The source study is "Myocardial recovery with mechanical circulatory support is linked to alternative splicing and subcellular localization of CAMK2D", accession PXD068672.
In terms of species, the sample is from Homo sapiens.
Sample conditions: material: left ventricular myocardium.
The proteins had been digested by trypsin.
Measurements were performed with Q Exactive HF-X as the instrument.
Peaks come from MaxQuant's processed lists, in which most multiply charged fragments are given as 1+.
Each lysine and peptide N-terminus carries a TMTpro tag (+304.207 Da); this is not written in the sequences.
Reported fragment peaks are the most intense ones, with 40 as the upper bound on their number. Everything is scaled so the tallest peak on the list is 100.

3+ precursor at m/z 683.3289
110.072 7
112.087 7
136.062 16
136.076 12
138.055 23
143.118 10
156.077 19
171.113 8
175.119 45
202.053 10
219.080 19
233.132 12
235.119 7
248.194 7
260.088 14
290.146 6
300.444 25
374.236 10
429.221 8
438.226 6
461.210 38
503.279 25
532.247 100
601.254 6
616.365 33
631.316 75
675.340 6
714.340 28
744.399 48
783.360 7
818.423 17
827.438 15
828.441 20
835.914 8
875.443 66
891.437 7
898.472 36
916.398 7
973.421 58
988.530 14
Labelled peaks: y1 +R at 175.119, y2 +D at 290.146, y4 +GN at 461.210, y5 +A at 532.247, y6 +V at 631.316, y7 +L at 744.399, y8 +M[Oxidation] at 891.437, b2 +S[Phospho]E at 601.254, b3 +L at 714.340, b5 +SD at 916.398, b6 +G at 973.421, y8-64 at 827.438, y9-64 at 898.472, b2-98 at 503.279, b3-98 at 616.365, b4-18 at 783.360, b5-98 at 818.423, b6-98 at 875.443, b7-98 at 988.530, GI-28 internal at 143.118, GI internal at 171.113, AM[Oxidation] internal at 219.080, SDG internal at 260.088, immonium R-17 at 112.087
Possible sequences: {"S[Phospho]ELSDGIAM[Oxidation]LVAGNDR": 0.99}
PTMs: phosphorylation on S1 and oxidation on M9
Matched intensity: 78%
Bond coverage: 11 of 15
From protein: Tripartite motif-containing protein 54 (TRIM54, Q9BYV2)
Protein positions: 172-187